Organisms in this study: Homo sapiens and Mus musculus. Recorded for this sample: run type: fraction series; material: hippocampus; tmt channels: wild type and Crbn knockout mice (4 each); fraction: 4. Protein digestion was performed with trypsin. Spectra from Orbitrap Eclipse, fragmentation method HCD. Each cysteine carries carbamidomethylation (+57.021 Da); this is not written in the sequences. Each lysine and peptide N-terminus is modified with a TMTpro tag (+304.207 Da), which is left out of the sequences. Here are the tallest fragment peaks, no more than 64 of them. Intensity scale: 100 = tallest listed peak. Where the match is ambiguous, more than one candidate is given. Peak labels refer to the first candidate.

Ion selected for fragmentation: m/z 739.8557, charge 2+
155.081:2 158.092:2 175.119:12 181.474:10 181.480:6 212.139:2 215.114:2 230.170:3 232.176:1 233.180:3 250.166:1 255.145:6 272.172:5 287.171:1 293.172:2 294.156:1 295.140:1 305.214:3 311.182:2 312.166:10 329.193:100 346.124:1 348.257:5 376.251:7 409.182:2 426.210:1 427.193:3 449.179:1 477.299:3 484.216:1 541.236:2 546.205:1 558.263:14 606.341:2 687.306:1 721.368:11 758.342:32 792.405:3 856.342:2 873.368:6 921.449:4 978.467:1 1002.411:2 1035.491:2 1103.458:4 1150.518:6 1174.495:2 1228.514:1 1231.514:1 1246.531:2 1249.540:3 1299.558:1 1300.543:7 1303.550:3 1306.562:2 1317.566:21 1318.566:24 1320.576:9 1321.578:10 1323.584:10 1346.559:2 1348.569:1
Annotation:
175.119: y1
272.172: y2
329.193: y3
558.263: y6
687.306: y7
758.342: y8
873.368: y9
1002.411: y10
1103.458: y11
376.251: b1
477.299: b2
606.341: b3
721.368: b4
792.405: b5
921.449: b6
978.467: b7
1035.491: b8
1150.518: b9
158.092: y1-NH3
255.145: y2-NH3
311.182: y3-H2O
312.166: y3-NH3
426.210: y4-H2O
427.193: y4-NH3
484.216: y5-NH3
541.236: y6-NH3
856.342: y9-NH3
348.257: a1
155.081: internal-GP
346.124: internal-TED
305.214: intact tag
Call: ATEDAEGGDGPR [99%]
Modifications: only the fixed ones
Formula: C53[13C]7H96N16[15N]2O25
Monoisotopic mass: 1477.6970 Da
Mass error: -0.1 ppm
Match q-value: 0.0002
Stretches of unproven order: none